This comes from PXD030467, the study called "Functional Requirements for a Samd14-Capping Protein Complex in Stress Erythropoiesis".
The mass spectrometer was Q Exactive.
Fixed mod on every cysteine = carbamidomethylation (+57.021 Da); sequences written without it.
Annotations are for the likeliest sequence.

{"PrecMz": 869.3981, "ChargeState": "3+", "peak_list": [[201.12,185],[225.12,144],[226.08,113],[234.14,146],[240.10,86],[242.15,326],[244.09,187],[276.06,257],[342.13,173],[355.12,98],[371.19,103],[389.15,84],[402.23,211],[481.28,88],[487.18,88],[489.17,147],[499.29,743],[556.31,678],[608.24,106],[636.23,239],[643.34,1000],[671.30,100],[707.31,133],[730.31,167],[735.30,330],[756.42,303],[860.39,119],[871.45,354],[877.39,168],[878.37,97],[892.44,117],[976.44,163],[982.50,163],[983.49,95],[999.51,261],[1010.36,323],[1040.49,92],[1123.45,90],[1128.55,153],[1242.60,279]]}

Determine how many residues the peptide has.
Number of residues: 23.

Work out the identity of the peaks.
234.14	y2
402.23	y4
499.29	y5
556.31	y6
643.34	y7
756.42	y8
871.45	y9
999.51	y10
1128.55	y11
1242.60	y12
242.15	b2
730.31	b6
877.39	b7
976.44	b8
481.28	y5-H2O
982.50	y10-NH3
225.12	b2-NH3
201.12	internal IS
226.08	internal NE-H2O
244.09	internal NE
276.06	internal CD
342.13	internal PED
389.15	internal CDI
487.18	internal NEQD
489.17	internal PEDM[+15.9949]
636.23	internal PEDM[+15.9949]F
735.30	internal PEDM[+15.9949]FV
983.49	y10-NH3 13C

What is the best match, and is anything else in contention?
IQPEDM[+15.9949]FVCDINEQDISGPPASK (prob. 99%)

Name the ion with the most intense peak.
Ion: y7. m/z: 643.34. Corresponds to the last 7 residues (SGPPASK), charge 1+.

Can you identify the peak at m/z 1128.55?
The m/z 1128.55 peak is y11, meaning the last 11 residues (EQDISGPPASK), charge 1+.